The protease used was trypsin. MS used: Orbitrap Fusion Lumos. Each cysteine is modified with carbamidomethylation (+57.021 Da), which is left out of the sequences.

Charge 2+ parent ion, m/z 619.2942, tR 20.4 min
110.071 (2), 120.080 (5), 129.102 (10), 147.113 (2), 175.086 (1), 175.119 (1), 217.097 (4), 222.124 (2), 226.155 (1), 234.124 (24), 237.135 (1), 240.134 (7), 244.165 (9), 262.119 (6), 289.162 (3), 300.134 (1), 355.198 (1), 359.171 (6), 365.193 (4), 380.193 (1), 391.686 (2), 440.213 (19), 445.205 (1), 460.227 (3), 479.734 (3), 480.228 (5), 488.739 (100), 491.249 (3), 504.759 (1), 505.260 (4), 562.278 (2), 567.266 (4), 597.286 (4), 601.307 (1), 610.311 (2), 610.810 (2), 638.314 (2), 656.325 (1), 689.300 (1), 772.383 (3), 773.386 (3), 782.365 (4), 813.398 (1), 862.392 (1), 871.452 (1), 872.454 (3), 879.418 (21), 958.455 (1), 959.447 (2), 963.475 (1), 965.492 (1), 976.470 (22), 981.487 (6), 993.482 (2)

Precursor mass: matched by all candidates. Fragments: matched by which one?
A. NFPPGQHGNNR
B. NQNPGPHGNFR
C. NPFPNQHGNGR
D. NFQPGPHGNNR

A

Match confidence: near certain
What each peak is: 175.119 y1, 289.162 y2, 460.227 y4, 597.286 y5, 782.365 y7, 391.686 y7²⁺, 879.418 y8, 440.213 y8²⁺, 976.470 y9, 488.739 y9²⁺, 562.278 y10²⁺, 262.119 b2, 359.171 b3, 862.392 y8-NH3, 959.447 y9-NH3, 480.228 y9-NH3²⁺, 234.124 a2, 380.193 int PPGQ, 110.071 imm. H, 120.080 imm. F